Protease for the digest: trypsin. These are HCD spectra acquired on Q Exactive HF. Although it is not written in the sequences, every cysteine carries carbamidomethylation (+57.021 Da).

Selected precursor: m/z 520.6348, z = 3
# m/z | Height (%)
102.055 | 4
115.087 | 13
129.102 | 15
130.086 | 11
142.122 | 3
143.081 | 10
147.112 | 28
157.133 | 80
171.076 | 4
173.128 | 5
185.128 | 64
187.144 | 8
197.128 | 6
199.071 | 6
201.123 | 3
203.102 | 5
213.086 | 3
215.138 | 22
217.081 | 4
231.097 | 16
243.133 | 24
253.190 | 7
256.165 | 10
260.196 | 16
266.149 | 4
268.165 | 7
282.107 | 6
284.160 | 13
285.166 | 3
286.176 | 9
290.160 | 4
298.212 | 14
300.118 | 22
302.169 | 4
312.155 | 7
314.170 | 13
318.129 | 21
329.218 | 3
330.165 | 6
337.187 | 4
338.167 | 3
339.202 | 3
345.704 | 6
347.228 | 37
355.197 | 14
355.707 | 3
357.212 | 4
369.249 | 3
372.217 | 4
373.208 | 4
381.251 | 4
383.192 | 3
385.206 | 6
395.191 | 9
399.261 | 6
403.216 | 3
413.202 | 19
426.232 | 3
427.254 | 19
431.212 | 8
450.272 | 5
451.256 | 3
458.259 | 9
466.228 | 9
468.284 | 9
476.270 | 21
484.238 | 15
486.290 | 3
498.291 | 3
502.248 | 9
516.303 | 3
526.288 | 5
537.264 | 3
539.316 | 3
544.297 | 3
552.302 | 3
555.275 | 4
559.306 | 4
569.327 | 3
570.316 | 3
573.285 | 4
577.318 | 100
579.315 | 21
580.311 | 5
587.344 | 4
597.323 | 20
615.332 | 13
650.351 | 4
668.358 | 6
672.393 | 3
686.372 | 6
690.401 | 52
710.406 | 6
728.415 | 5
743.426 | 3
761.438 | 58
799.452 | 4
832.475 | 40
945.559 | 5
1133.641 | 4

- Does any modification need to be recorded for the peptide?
  Modifications to report: none.

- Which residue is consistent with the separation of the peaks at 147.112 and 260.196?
  The two peaks differ by 113.084; this matches leucine or isoleucine (L/I), residue mass 113.084.

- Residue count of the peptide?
  Number of residues: 15.

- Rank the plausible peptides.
  1. LALESTLAAITESLK, 0.99

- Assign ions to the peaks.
  147.112 -> y1 +K | 260.196 -> y2 +L | 347.228 -> y3 +S | 476.270 -> y4 +E | 577.318 -> y5 +T | 690.401 -> y6 +I | 345.704 -> y6++ | 761.438 -> y7 +A | 832.475 -> y8 +A | 945.559 -> y9 +L | 1133.641 -> y11 +ST | 185.128 -> b2 +LA | 298.212 -> b3 +L | 427.254 -> b4 +E | 615.332 -> b6 +ST | 728.415 -> b7 +L | 799.452 -> b8 +A | 129.102 -> y1-H2O | 130.086 -> y1-NH3 | 329.218 -> y3-H2O | 458.259 -> y4-H2O | 559.306 -> y5-H2O | 672.393 -> y6-H2O | 743.426 -> y7-H2O | 372.217 -> y7-H2O++ | 597.323 -> b6-H2O | 710.406 -> b7-H2O | 157.133 -> a2 | 399.261 -> a4 | 115.087 -> internal AA-CO | 143.081 -> internal AA | 173.128 -> internal SL-CO | 187.144 -> internal TL-CO | 197.128 -> internal TL-H2O | 199.071 -> internal ES-H2O | 201.123 -> internal SL | 203.102 -> internal TE-CO | 213.086 -> internal TE-H2O | 215.138 -> internal TL | 217.081 -> internal ES | 231.097 -> internal TE | 243.133 -> internal LE | 256.165 -> internal LAA | 268.165 -> internal TLA-H2O | 284.160 -> internal STL-H2O | 286.176 -> internal TLA | 300.118 -> internal EST-H2O | 302.169 -> internal STL | 312.155 -> internal LES-H2O | 314.170 -> internal ALE | 318.129 -> internal EST | 330.165 -> internal LES | 357.212 -> internal TLAA | 369.249 -> internal LAAI | 373.208 -> internal STLA | 431.212 -> internal LEST | 102.055 -> E immonium

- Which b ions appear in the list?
  b2, b3, b4, b6, b7 and b8.

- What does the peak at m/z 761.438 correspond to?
  The peak at m/z 761.438 belongs to y7, i.e. the last 7 residues (AITESLK), charge 1+.

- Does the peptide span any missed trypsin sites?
  It has none.